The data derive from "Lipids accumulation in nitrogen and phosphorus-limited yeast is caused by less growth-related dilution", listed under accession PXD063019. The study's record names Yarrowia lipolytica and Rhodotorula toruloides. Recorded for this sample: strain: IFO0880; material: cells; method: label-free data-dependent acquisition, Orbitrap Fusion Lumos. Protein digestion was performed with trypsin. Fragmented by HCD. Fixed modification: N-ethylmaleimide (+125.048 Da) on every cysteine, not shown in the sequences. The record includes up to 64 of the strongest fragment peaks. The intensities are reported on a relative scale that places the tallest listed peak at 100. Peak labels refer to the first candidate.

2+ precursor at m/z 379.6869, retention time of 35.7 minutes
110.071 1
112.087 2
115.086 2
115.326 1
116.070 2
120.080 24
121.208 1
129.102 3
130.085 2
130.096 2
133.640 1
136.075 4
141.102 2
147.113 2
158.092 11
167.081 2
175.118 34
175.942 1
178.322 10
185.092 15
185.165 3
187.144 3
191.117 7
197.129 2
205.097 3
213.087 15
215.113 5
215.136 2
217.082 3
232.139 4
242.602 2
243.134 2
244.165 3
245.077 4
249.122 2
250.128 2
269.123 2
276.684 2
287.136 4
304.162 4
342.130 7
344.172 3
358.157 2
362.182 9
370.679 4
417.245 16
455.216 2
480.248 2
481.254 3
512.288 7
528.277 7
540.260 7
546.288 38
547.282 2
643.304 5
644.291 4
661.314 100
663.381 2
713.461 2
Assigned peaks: y1 (147.113), y4 (417.245), y5 (546.288), y6 (661.314), b2 (213.087), b3 (342.130), y1-H2O (129.102), y1-NH3 (130.085), y5-H2O (528.277), y6-H2O (643.304), y6-NH3 (644.291), a2 (185.092), parent-H2O 2+ (370.679), internal DE-CO (217.082), internal DE (245.077)
Rank 1: PDEQAAK 70%
Precursor neutral mass: 757.359 Da